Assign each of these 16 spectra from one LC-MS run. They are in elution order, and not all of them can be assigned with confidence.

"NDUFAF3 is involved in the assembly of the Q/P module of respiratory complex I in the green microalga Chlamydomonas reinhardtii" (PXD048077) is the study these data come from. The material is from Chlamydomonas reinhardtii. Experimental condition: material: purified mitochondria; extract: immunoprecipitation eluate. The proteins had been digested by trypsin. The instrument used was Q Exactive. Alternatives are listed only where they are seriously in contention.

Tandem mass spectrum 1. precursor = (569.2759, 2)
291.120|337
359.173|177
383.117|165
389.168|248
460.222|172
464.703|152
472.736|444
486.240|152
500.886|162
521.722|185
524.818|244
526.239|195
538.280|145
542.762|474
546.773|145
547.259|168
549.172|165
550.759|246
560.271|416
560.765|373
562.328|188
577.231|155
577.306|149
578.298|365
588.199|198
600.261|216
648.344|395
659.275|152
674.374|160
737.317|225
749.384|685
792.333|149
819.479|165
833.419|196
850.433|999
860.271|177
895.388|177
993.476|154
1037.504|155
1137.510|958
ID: TGETTAFGEPK
Match confidence: 80%
Other contenders: -
Peak identities:
291.120|337 <?>
359.173|177 <?>
383.117|165 <?>
389.168|248 <b4>
460.222|172 <?>
464.703|152 <?>
472.736|444 <?>
486.240|152 <?>
500.886|162 <?>
521.722|185 <?>
524.818|244 <?>
526.239|195 <?>
538.280|145 <?>
542.762|474 <?>
546.773|145 <?>
547.259|168 <?>
549.172|165 <?>
550.759|246 <?>
560.271|416 <p-18^2+>
560.765|373 <p-17^2+>
562.328|188 <?>
577.231|155 <?>
577.306|149 <y5>
578.298|365 <?>
588.199|198 <?>
600.261|216 <?>
648.344|395 <y6>
659.275|152 <?>
674.374|160 <?>
737.317|225 <?>
749.384|685 <y7>
792.333|149 <?>
819.479|165 <?>
833.419|196 <?>
850.433|999 <y8>
860.271|177 <?>
895.388|177 <?>
993.476|154 <?>
1037.504|155 <?>
1137.510|958 <?>

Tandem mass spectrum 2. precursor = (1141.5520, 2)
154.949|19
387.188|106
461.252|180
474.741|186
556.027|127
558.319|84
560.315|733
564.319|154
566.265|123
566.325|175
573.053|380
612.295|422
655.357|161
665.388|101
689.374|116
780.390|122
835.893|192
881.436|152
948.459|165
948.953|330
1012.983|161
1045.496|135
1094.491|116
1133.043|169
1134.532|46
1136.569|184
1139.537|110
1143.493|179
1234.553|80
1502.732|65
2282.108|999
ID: SVAEPQPATPASTPGTETEQQR
Match confidence: 90%
Other contenders: -
Modified residues: none | Molecular formula: C94H152N28O38 | Explained intensity: 35% | Specificity: one end was not made by the enzyme | Residues whose order the peaks leave open: S1-A3, P5-Q6, P7-A8, P10-S12, P14-R22
Peak identities:
154.949|19 <?>
387.188|106 <b4>
461.252|180 <?>
474.741|186 <?>
556.027|127 <?>
558.319|84 <?>
560.315|733 <?>
564.319|154 <?>
566.265|123 <?>
566.325|175 <?>
573.053|380 <?>
612.295|422 <b6>
655.357|161 <?>
665.388|101 <?>
689.374|116 <?>
780.390|122 <b8>
835.893|192 <y16^2+>
881.436|152 <b9>
948.459|165 <y18^2+>
948.953|330 <y18^2+ isotope>
1012.983|161 <y19^2+>
1045.496|135 <y9>
1094.491|116 <?>
1133.043|169 <p-17^2+>
1134.532|46 <?>
1136.569|184 <b12>
1139.537|110 <?>
1143.493|179 <?>
1234.553|80 <?>
1502.732|65 <y14>
2282.108|999 <?>

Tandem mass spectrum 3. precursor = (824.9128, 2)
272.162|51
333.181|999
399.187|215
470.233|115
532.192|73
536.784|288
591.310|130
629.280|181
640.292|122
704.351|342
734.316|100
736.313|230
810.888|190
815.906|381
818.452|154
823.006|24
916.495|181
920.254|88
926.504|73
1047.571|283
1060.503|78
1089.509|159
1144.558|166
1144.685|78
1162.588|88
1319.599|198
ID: AISSENMVLNEKGEK
Match confidence: 55%
Other contenders: -
Peak identities:
272.162|51 <b3>
333.181|999 <y3>
399.187|215 <?>
470.233|115 <b5-18>
532.192|73 <?>
536.784|288 <?>
591.310|130 <?>
629.280|181 <?>
640.292|122 <?>
704.351|342 <y6>
734.316|100 <?>
736.313|230 <?>
810.888|190 <?>
815.906|381 <p-18^2+>
818.452|154 <?>
823.006|24 <?>
916.495|181 <y8>
920.254|88 <?>
926.504|73 <?>
1047.571|283 <y9>
1060.503|78 <?>
1089.509|159 <?>
1144.558|166 <y10-17>
1144.685|78 <?>
1162.588|88 <?>
1319.599|198 <?>

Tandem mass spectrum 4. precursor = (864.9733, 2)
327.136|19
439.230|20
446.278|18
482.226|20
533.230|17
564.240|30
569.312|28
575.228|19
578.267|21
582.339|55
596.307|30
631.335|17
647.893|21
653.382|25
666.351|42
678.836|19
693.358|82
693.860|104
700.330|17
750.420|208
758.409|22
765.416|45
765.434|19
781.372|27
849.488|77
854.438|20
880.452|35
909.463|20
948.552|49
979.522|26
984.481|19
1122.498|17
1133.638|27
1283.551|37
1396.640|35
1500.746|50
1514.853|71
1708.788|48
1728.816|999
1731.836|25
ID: DVPVNAGQVVPAPPAAAR
Match confidence: 90%
Other contenders: -
Modified residues: none | Molecular formula: C76H125N23O23 | Explained intensity: 26% | Specificity: one end was not made by the enzyme | Residues whose order the peaks leave open: D1-V2, P3-A6, G7-Q8, P13-R18
Peak identities:
327.136|19 <?>
439.230|20 <int. PVNAG>
446.278|18 <?>
482.226|20 <?>
533.230|17 <?>
564.240|30 <?>
569.312|28 <?>
575.228|19 <?>
578.267|21 <?>
582.339|55 <y6>
596.307|30 <b6>
631.335|17 <?>
647.893|21 <?>
653.382|25 <y7>
666.351|42 <?>
678.836|19 <?>
693.358|82 <?>
693.860|104 <?>
700.330|17 <?>
750.420|208 <y8>
758.409|22 <?>
765.416|45 <?>
765.434|19 <?>
781.372|27 <b8>
849.488|77 <y9>
854.438|20 <?>
880.452|35 <b9>
909.463|20 <?>
948.552|49 <y10>
979.522|26 <b10>
984.481|19 <?>
1122.498|17 <?>
1133.638|27 <y12>
1283.551|37 <?>
1396.640|35 <?>
1500.746|50 <?>
1514.853|71 <y16>
1708.788|48 <?>
1728.816|999 <?>
1731.836|25 <?>

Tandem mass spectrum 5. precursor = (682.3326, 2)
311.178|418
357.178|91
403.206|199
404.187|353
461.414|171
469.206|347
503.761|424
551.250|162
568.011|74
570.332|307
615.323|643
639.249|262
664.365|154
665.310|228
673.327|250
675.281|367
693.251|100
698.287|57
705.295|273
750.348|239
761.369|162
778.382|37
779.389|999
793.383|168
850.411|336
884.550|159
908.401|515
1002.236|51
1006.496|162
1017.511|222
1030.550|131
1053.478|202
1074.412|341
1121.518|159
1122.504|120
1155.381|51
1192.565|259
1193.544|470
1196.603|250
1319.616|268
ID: AVADVEIDFNN(deam)R
Match confidence: 55%
Other contenders: AVADVEIDFN(deam)NR (20%); AVADVEIDFNNR as its M+1 isotope (10%)
Peak identities under the best match:
311.178|418 <?>
357.178|91 <b4>
403.206|199 <?>
404.187|353 <y3>
461.414|171 <?>
469.206|347 <?>
503.761|424 <?>
551.250|162 <y4>
568.011|74 <?>
570.332|307 <?>
615.323|643 <?>
639.249|262 <?>
664.365|154 <?>
665.310|228 <?>
673.327|250 <p-18^2+>
675.281|367 <?>
693.251|100 <?>
698.287|57 <?>
705.295|273 <?>
750.348|239 <?>
761.369|162 <y6-18>
778.382|37 <?>
779.389|999 <?>
793.383|168 <?>
850.411|336 <?>
884.550|159 <?>
908.401|515 <y7>
1002.236|51 <?>
1006.496|162 <?>
1017.511|222 <?>
1030.550|131 <?>
1053.478|202 <?>
1074.412|341 <?>
1121.518|159 <?>
1122.504|120 <y9>
1155.381|51 <?>
1192.565|259 <?>
1193.544|470 <y10>
1196.603|250 <?>
1319.616|268 <?>

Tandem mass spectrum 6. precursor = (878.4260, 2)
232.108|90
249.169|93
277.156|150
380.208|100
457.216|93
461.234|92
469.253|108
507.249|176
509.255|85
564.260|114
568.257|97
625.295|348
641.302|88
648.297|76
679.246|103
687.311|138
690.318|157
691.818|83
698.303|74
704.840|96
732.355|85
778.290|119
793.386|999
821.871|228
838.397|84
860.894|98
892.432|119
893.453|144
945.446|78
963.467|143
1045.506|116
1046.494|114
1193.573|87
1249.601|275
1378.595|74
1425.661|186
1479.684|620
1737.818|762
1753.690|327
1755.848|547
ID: LYTEGFH(ox)VPAGETYR
Match confidence: 75%
Other contenders: -
Peak identities:
232.108|90 <?>
249.169|93 <?>
277.156|150 <b2>
380.208|100 <?>
457.216|93 <?>
461.234|92 <?>
469.253|108 <?>
507.249|176 <b4>
509.255|85 <?>
564.260|114 <b5>
568.257|97 <?>
625.295|348 <y5>
641.302|88 <?>
648.297|76 <?>
679.246|103 <?>
687.311|138 <?>
690.318|157 <?>
691.818|83 <?>
698.303|74 <?>
704.840|96 <?>
732.355|85 <?>
778.290|119 <?>
793.386|999 <y7>
821.871|228 <y14^2+>
838.397|84 <?>
860.894|98 <?>
892.432|119 <?>
893.453|144 <?>
945.446|78 <b8-18>
963.467|143 <b8>
1045.506|116 <y9>
1046.494|114 <?>
1193.573|87 <?>
1249.601|275 <y11>
1378.595|74 <?>
1425.661|186 <?>
1479.684|620 <y13>
1737.818|762 <?>
1753.690|327 <?>
1755.848|547 <p>

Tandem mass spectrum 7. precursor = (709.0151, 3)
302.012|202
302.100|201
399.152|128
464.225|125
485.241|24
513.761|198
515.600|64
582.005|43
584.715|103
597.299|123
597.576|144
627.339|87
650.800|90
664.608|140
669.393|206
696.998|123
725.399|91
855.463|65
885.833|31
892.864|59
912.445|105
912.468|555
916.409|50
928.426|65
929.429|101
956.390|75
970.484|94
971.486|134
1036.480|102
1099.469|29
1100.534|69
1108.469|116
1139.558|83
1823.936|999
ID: DGEPPRQFVEN(deam)GEFYVLK
Match confidence: 85%
Other contenders: -
Modified residues: deamidation on N11 | Molecular formula: C97H141N23O31 | Explained intensity: 53% | Residues whose order the peaks leave open: D1-E3, P5-F8, G12-E13, F14-K18
Peak identities:
302.012|202 <?>
302.100|201 <b3>
399.152|128 <b4>
464.225|125 <b8^2+>
485.241|24 <?>
513.761|198 <b9^2+>
515.600|64 <?>
582.005|43 <?>
584.715|103 <?>
597.299|123 <?>
597.576|144 <?>
627.339|87 <?>
650.800|90 <?>
664.608|140 <?>
669.393|206 <y5>
696.998|123 <?>
725.399|91 <?>
855.463|65 <y7>
885.833|31 <?>
892.864|59 <?>
912.445|105 <?>
912.468|555 <y15^2+>
916.409|50 <?>
928.426|65 <?>
929.429|101 <?>
956.390|75 <?>
970.484|94 <y8>
971.486|134 <?>
1036.480|102 <?>
1099.469|29 <?>
1100.534|69 <?>
1108.469|116 <?>
1139.558|83 <?>
1823.936|999 <y15>

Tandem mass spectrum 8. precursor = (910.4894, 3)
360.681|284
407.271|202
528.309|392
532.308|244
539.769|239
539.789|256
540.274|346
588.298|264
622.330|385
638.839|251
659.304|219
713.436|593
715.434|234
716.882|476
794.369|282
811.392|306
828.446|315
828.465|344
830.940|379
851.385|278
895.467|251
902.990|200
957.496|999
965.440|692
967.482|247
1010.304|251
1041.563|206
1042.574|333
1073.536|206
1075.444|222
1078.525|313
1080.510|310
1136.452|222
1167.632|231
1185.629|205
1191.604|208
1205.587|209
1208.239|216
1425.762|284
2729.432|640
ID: GHLDNISNNLLIGAINIEN(deam)GKPNAVK
Match confidence: 90%
Other contenders: -
Modified residues: deamidation on N19 | Molecular formula: C118H197N35O39 | Explained intensity: 43% | Residues whose order the peaks leave open: G1-N8, G13-A14, I15-I17, G20-K21, P22-K26
Peak identities:
360.681|284 <?>
407.271|202 <?>
528.309|392 <y5>
532.308|244 <?>
539.769|239 <b10^2+>
539.789|256 <?>
540.274|346 <?>
588.298|264 <?>
622.330|385 <?>
638.839|251 <?>
659.304|219 <?>
713.436|593 <y7>
715.434|234 <?>
716.882|476 <b14^2+>
794.369|282 <?>
811.392|306 <?>
828.446|315 <?>
828.465|344 <y8>
830.940|379 <?>
851.385|278 <b8>
895.467|251 <?>
902.990|200 <?>
957.496|999 <y9>
965.440|692 <b9>
967.482|247 <?>
1010.304|251 <?>
1041.563|206 <?>
1042.574|333 <?>
1073.536|206 <?>
1075.444|222 <?>
1078.525|313 <b10>
1080.510|310 <?>
1136.452|222 <?>
1167.632|231 <?>
1185.629|205 <?>
1191.604|208 <b11>
1205.587|209 <?>
1208.239|216 <?>
1425.762|284 <y14>
2729.432|640 <p>

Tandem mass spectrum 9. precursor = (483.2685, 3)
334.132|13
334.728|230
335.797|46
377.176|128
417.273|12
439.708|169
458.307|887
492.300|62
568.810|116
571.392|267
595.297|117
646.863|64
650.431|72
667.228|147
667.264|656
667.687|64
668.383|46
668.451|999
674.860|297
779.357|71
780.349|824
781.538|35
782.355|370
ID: VGGVSQDLPIGLLR, carrying an aluminium ion in place of three protons (+23.958 Da) at an undetermined site
Match confidence: 40%
Other contenders: -
Peak identities:
334.132|13 <?>
334.728|230 <y6^2+>
335.797|46 <?>
377.176|128 <?>
417.273|12 <?>
439.708|169 <?>
458.307|887 <y4>
492.300|62 <?>
568.810|116 <?>
571.392|267 <y5>
595.297|117 <?>
646.863|64 <?>
650.431|72 <?>
667.228|147 <?>
667.264|656 <b7>
667.687|64 <?>
668.383|46 <?>
668.451|999 <y6>
674.860|297 <y13^2+>
779.357|71 <?>
780.349|824 <b8>
781.538|35 <y7>
782.355|370 <?>

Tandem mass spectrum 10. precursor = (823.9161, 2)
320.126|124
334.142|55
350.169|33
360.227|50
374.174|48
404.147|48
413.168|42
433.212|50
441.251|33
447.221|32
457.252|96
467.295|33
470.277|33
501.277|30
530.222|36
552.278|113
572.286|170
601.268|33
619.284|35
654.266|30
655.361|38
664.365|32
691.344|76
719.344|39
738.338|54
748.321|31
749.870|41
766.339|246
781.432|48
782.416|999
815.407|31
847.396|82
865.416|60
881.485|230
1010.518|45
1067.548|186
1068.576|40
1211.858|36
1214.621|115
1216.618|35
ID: N(deam)GFLFGEVPIN(deam)GQPR
Match confidence: 98%
Other contenders: -
Modified residues: deamidation on N1 and deamidation on N11 | Molecular formula: C75H111N19O23 | Explained intensity: 74% | Residues whose order the peaks leave open: N1-F3, P9-I10, G12-R15
Peak identities:
320.126|124 <b3>
334.142|55 <int. FGE>
350.169|33 <?>
360.227|50 <?>
374.174|48 <?>
404.147|48 <?>
413.168|42 <?>
433.212|50 <b4>
441.251|33 <y8^2+>
447.221|32 <?>
457.252|96 <y4>
467.295|33 <?>
470.277|33 <?>
501.277|30 <?>
530.222|36 <?>
552.278|113 <?>
572.286|170 <y5>
601.268|33 <?>
619.284|35 <b6-18>
654.266|30 <?>
655.361|38 <y12-18^2+>
664.365|32 <y12^2+>
691.344|76 <?>
719.344|39 <?>
738.338|54 <?>
748.321|31 <b7-18>
749.870|41 <?>
766.339|246 <b7>
781.432|48 <?>
782.416|999 <y7>
815.407|31 <p-17^2+>
847.396|82 <b8-18>
865.416|60 <b8>
881.485|230 <y8>
1010.518|45 <y9>
1067.548|186 <y10>
1068.576|40 <?>
1211.858|36 <?>
1214.621|115 <y11>
1216.618|35 <?>

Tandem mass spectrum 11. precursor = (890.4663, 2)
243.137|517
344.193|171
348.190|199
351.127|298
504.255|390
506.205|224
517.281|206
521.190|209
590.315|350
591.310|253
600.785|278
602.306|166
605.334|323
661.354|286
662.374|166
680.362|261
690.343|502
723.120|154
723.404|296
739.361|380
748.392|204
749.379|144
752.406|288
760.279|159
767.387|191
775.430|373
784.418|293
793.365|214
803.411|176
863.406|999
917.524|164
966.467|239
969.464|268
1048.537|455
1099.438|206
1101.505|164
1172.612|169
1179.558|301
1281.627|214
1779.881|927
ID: AALELYAALDSALDQKS as its M+1 isotope
Match confidence: 75%
Other contenders: -
Peak identities:
243.137|517 <?>
344.193|171 <y3-18>
348.190|199 <?>
351.127|298 <?>
504.255|390 <?>
506.205|224 <?>
517.281|206 <?>
521.190|209 <?>
590.315|350 <y5>
591.310|253 <?>
600.785|278 <?>
602.306|166 <?>
605.334|323 <?>
661.354|286 <b6>
662.374|166 <?>
680.362|261 <?>
690.343|502 <?>
723.120|154 <?>
723.404|296 <?>
739.361|380 <?>
748.392|204 <y7>
749.379|144 <?>
752.406|288 <?>
760.279|159 <?>
767.387|191 <?>
775.430|373 <?>
784.418|293 <?>
793.365|214 <?>
803.411|176 <?>
863.406|999 <y8>
917.524|164 <?>
966.467|239 <?>
969.464|268 <?>
1048.537|455 <?>
1099.438|206 <?>
1101.505|164 <?>
1172.612|169 <?>
1179.558|301 <?>
1281.627|214 <y12>
1779.881|927 <?>

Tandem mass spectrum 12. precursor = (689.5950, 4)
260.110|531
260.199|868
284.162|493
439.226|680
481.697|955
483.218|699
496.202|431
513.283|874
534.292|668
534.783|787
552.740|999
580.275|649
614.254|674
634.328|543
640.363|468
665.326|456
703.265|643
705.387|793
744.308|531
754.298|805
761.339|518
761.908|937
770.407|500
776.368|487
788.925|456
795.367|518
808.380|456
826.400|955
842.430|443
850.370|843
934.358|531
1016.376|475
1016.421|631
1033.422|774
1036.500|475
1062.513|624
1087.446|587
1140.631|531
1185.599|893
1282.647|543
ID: VC(cam)KENESDAAIEEVLDAHLEELIK as its M+1 isotope
Match confidence: 80%
Other contenders: -
Peak identities:
260.110|531 <b2>
260.199|868 <y2>
284.162|493 <?>
439.226|680 <?>
481.697|955 <b8^2+>
483.218|699 <?>
496.202|431 <?>
513.283|874 <y13^3+>
534.292|668 <y9^2+>
534.783|787 <?>
552.740|999 <b10^2+>
580.275|649 <?>
614.254|674 <b5-17>
634.328|543 <?>
640.363|468 <y11^2+>
665.326|456 <?>
703.265|643 <?>
705.387|793 <?>
744.308|531 <?>
754.298|805 <?>
761.339|518 <?>
761.908|937 <?>
770.407|500 <?>
776.368|487 <?>
788.925|456 <?>
795.367|518 <?>
808.380|456 <?>
826.400|955 <?>
842.430|443 <?>
850.370|843 <?>
934.358|531 <?>
1016.376|475 <?>
1016.421|631 <b9-17>
1033.422|774 <b9>
1036.500|475 <?>
1062.513|624 <b19^2+>
1087.446|587 <b10-17>
1140.631|531 <?>
1185.599|893 <?>
1282.647|543 <?>

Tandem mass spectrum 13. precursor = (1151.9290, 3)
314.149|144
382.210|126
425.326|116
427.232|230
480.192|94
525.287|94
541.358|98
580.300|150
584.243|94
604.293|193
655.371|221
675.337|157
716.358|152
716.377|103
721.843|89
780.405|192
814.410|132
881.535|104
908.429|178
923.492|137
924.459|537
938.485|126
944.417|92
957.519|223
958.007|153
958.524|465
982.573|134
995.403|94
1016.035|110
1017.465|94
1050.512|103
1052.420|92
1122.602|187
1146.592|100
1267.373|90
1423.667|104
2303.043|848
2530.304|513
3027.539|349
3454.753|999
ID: IAGNAPWDVPADYAVPVVDYTDAATILDAPPKK
Match confidence: 60%
Other contenders: -
Peak identities:
314.149|144 <int. AGNA>
382.210|126 <?>
425.326|116 <?>
427.232|230 <b5>
480.192|94 <?>
525.287|94 <?>
541.358|98 <?>
580.300|150 <?>
584.243|94 <?>
604.293|193 <?>
655.371|221 <y6>
675.337|157 <int. PVVDYT>
716.358|152 <?>
716.377|103 <?>
721.843|89 <?>
780.405|192 <?>
814.410|132 <?>
881.535|104 <y8>
908.429|178 <?>
923.492|137 <?>
924.459|537 <b9>
938.485|126 <?>
944.417|92 <?>
957.519|223 <y18^2+>
958.007|153 <?>
958.524|465 <?>
982.573|134 <?>
995.403|94 <?>
1016.035|110 <?>
1017.465|94 <?>
1050.512|103 <?>
1052.420|92 <?>
1122.602|187 <?>
1146.592|100 <?>
1267.373|90 <?>
1423.667|104 <b14-18>
2303.043|848 <?>
2530.304|513 <y24>
3027.539|349 <y28>
3454.753|999 <?>

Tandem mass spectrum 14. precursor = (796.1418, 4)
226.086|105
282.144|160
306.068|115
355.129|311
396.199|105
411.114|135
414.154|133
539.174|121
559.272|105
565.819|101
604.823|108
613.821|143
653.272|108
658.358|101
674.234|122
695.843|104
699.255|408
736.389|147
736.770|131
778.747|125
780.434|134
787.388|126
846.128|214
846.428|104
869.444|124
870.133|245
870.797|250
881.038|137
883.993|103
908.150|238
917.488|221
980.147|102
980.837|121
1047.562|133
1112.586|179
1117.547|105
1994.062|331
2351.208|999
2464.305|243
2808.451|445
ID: ENESDAAIEEVLDAHLEELIKEAKEEAR as its M+1 isotope
Match confidence: 60%
Other contenders: -
Peak identities:
226.086|105 <b2-18>
282.144|160 <?>
306.068|115 <?>
355.129|311 <b3-18>
396.199|105 <?>
411.114|135 <?>
414.154|133 <?>
539.174|121 <?>
559.272|105 <?>
565.819|101 <?>
604.823|108 <?>
613.821|143 <?>
653.272|108 <?>
658.358|101 <y11^2+>
674.234|122 <?>
695.843|104 <?>
699.255|408 <b7-18>
736.389|147 <?>
736.770|131 <?>
778.747|125 <?>
780.434|134 <?>
787.388|126 <?>
846.128|214 <?>
846.428|104 <?>
869.444|124 <y23^3+>
870.133|245 <?>
870.797|250 <?>
881.038|137 <?>
883.993|103 <?>
908.150|238 <?>
917.488|221 <?>
980.147|102 <?>
980.837|121 <?>
1047.562|133 <?>
1112.586|179 <?>
1117.547|105 <?>
1994.062|331 <y17>
2351.208|999 <y20>
2464.305|243 <y21>
2808.451|445 <y25>

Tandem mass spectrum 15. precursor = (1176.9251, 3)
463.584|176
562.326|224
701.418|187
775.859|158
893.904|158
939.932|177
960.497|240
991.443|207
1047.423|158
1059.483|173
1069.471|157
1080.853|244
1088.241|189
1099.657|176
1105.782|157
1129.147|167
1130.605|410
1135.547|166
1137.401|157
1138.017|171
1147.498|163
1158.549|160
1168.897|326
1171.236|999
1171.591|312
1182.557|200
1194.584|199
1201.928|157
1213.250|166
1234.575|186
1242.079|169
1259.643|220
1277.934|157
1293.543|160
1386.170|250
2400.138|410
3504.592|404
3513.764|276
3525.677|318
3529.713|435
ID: ALYTLFDKSDC(cam)TMVEVNPLAEGLDGSLIAADAK as its M+1 isotope
Match confidence: 50%
Other contenders: ALYTLFDKSDC(cam)TMVEVN(deam)PLAEGLDGSLIAADAK (10%)
Peak identities under the best match:
463.584|176 <?>
562.326|224 <b5>
701.418|187 <y7>
775.859|158 <?>
893.904|158 <?>
939.932|177 <?>
960.497|240 <y10>
991.443|207 <?>
1047.423|158 <?>
1059.483|173 <?>
1069.471|157 <?>
1080.853|244 <?>
1088.241|189 <?>
1099.657|176 <?>
1105.782|157 <?>
1129.147|167 <?>
1130.605|410 <y12>
1135.547|166 <?>
1137.401|157 <?>
1138.017|171 <?>
1147.498|163 <?>
1158.549|160 <?>
1168.897|326 <?>
1171.236|999 <?>
1171.591|312 <?>
1182.557|200 <?>
1194.584|199 <?>
1201.928|157 <?>
1213.250|166 <?>
1234.575|186 <?>
1242.079|169 <?>
1259.643|220 <y13>
1277.934|157 <?>
1293.543|160 <?>
1386.170|250 <?>
2400.138|410 <?>
3504.592|404 <?>
3513.764|276 <?>
3525.677|318 <?>
3529.713|435 <?>

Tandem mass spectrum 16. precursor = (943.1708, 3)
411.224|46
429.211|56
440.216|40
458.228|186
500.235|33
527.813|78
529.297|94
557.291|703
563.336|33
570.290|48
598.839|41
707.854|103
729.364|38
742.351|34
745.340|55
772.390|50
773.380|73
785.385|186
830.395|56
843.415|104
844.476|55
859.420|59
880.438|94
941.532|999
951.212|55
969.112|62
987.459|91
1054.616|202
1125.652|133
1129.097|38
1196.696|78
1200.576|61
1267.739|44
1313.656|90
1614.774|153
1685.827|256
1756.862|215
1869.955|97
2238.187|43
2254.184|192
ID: VTGAEVPMP(ox)YAANLEAAALPQIDDIIK as its M+1 isotope
Match confidence: 70%
Other contenders: VTGAEVPM(ox)PYAANLEAAALPQIDDIIK as its M+1 isotope (15%)
Peak identities under the best match:
411.224|46 <?>
429.211|56 <?>
440.216|40 <b5-18>
458.228|186 <b5>
500.235|33 <?>
527.813|78 <y9^2+>
529.297|94 <a6>
557.291|703 <b6>
563.336|33 <y10^2+>
570.290|48 <?>
598.839|41 <y11^2+>
707.854|103 <?>
729.364|38 <?>
742.351|34 <?>
745.340|55 <?>
772.390|50 <?>
773.380|73 <?>
785.385|186 <b8>
830.395|56 <?>
843.415|104 <?>
844.476|55 <y7>
859.420|59 <?>
880.438|94 <b9-18>
941.532|999 <y8>
951.212|55 <?>
969.112|62 <?>
987.459|91 <?>
1054.616|202 <y9>
1125.652|133 <y10>
1129.097|38 <?>
1196.696|78 <y11>
1200.576|61 <?>
1267.739|44 <y12>
1313.656|90 <y25^2+>
1614.774|153 <?>
1685.827|256 <?>
1756.862|215 <?>
1869.955|97 <?>
2238.187|43 <?>
2254.184|192 <?>